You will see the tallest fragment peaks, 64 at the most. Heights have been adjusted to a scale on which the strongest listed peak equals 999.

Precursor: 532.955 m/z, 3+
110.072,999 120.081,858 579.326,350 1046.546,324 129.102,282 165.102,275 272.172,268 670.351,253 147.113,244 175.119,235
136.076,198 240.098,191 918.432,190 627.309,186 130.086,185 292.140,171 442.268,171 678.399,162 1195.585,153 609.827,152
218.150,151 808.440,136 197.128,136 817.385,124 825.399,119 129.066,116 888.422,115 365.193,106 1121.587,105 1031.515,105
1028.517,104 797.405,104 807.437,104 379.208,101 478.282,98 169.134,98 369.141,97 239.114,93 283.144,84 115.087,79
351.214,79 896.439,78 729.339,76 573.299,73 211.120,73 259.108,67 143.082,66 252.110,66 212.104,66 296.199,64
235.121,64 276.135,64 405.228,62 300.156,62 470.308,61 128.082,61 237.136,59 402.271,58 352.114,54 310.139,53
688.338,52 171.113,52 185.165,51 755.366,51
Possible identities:
1. AAVHPPDHAALDALAK | 0.99
Modified residues: none
Chemical formula: C71H113N21O21
Backbone bonds with an ion: 9 of 15
Order taken from the database: V3-H4, P6-D7, A10-D12, A13-L14
Peak assignments: 147.113 y_1+ +K, 218.150 y_2+ +A, 402.271 y_4+ +AL, 351.214 y_7++ +ALD, 1121.587 y_11+, 609.827 y_12++ +P, 143.082 b_2+ +AA, 379.208 b_4+ +VH, 688.338 b_7+ +PPD, 825.399 b_8+ +H, 896.439 b_9+ +A, 1195.585 b_12+ +ALD, 129.102 y_1-H2O+, 130.086 y_1-NH3+, 115.087 a_2+, 797.405 a_8+, 300.156 int. ALD, 310.139 int. PPD, 405.228 int. AVHP, 110.072 imm(H)

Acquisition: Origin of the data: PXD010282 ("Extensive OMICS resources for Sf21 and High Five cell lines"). Species listed for the study: Spodoptera frugiperda and Trichoplusia ni. Sample details: strain: Sf21; material: cells; extract: tryptic peptides, high pH reversed-phase prefractionated; method: MaxQuant Andromeda peak list, HCD FTMS. Digested with trypsin. Fragment m/z values are singly charged equivalents where a charge could be assigned, and as recorded otherwise.